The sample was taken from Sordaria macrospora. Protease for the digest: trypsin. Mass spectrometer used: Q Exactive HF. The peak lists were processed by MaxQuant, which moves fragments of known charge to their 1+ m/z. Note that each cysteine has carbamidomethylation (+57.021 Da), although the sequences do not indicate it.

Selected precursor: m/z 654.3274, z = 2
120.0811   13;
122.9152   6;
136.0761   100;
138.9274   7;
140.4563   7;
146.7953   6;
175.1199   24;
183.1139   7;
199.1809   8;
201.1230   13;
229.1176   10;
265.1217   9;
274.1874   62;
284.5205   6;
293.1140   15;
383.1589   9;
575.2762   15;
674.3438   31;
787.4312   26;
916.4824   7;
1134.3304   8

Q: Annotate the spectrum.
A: 175.12 (y1+), 274.19 (y2+), 575.28 (y5+), 674.34 (y6+), 787.43 (y7+), 916.48 (y8+), 229.12 (b2+), 201.12 (a2+), 293.11 (YE internal), 136.08 (immonium Y)

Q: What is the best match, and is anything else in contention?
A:
#1 LDYELVADDVR [0.99]

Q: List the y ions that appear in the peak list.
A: y1, y2, y5, y6, y7 and y8.

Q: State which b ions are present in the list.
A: b2.

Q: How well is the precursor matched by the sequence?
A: The calculated m/z comes out at 654.3275, for an error of -0.2 ppm.